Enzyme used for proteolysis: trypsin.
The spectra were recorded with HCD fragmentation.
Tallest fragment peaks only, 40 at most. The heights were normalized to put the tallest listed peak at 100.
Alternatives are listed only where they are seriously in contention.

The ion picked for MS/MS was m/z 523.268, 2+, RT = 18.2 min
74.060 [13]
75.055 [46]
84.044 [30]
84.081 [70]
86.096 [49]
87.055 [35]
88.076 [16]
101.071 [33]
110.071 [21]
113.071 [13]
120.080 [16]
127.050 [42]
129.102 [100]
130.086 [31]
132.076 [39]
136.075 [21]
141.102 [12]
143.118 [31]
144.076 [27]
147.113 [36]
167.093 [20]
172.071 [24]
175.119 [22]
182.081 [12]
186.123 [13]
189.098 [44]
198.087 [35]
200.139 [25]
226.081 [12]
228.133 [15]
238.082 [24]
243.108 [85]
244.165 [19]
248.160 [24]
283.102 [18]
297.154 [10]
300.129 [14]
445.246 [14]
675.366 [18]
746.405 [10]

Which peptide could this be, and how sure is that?
[Carbamidomethyl]-NQAADQITK
Est. probability: 0.90

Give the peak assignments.
147.113 y1; 248.160 y2; 675.366 y6; 746.405 y7; 172.071 b1; 300.129 b2; 129.102 y1-18; 130.086 y1-17; 283.102 b2-17; 144.076 a1; 74.060 imm. T; 84.044 imm. Q-17; 84.081 imm. K-17; 86.096 imm. L/I; 87.055 imm. N; 101.071 imm. Q

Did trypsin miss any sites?
Missed cleavages: none.

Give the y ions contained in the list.
y1, y2, y6 and y7.

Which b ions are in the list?
b1 and b2.